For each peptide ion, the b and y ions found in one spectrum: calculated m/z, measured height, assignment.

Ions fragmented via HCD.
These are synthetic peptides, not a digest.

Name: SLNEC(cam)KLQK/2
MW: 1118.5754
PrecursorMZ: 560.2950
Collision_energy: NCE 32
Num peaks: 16
147.113 63 y1+
201.123 47 b2+
275.171 12 y2+
315.166 13 b3+
388.255 18 y3+
403.215 4 y6++
444.209 6 b4+
460.237 46 y7++
516.350 11 y4+
516.779 16 y8++
604.240 3 b5+
676.381 52 y5+
805.424 33 y6+
845.419 11 b7+
919.467 100 y7+
973.477 6 b8+

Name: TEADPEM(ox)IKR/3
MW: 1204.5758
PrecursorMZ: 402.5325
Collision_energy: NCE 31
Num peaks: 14
175.119 10 y1+
231.098 17 b2+
282.170 2 y4++
303.214 5 y2+
346.692 3 y5++
395.218 100 y6++
416.298 7 y3+
417.162 1 b4+
452.731 7 y7++
488.250 4 y8++
563.333 13 y4+
692.376 12 y5+
789.429 20 y6+
904.456 1 y7+

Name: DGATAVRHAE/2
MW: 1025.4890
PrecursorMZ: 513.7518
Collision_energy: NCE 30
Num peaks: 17
148.060 64 y1+
173.056 36 b2+
219.098 18 y2+
244.093 22 b3+
345.140 13 b4+
356.156 15 y3+
392.209 64 y7++
404.707 37 b8++
427.728 33 y8++
440.225 40 b9++
456.238 49 y9++
512.258 34 y4+
611.326 54 y5+
671.347 29 b7+
682.363 86 y6+
783.411 100 y7+
808.406 30 b8+

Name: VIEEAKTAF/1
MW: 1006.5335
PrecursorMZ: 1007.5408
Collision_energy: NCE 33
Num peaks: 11
213.160 83 b2+
342.202 62 b3+
466.266 74 y4+
471.245 82 b4+
537.303 31 y5+
542.282 65 b5+
666.346 18 y6+
670.377 26 b6+
771.425 100 b7+
795.388 12 y7+
842.462 46 b8+

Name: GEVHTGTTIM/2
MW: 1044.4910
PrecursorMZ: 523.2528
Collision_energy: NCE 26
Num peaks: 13
150.058 100 y1+
187.071 2 b2+
263.142 20 y2+
392.185 7 b8++
423.199 6 b4+
448.727 5 b9++
524.246 6 b5+
581.268 3 b6+
682.315 10 b7+
760.366 2 y7+
783.363 73 b8+
859.434 2 y8+
896.447 48 b9+

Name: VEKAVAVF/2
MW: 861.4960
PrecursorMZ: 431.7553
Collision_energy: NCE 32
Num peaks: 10
166.086 100 y1+
229.118 7 b2+
265.155 8 y2+
357.213 5 b3+
428.250 15 b4+
527.319 13 b5+
598.356 53 b6+
634.392 6 y6+
697.424 10 b7+
763.435 4 y7+

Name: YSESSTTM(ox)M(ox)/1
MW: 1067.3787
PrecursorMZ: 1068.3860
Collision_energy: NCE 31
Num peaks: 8
166.053 10 y1+
313.089 100 y2+
380.145 9 b3+
414.136 71 y3+
467.177 11 b4+
515.184 19 y4+
602.216 9 y5+
689.248 9 y6+

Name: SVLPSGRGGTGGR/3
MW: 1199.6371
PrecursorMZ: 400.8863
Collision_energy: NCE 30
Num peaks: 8
175.119 9 y1+
187.108 19 b2+
300.192 2 b3+
359.191 3 y8++
402.707 18 y9++
451.234 100 y10++
504.252 4 y6+
507.776 46 y11++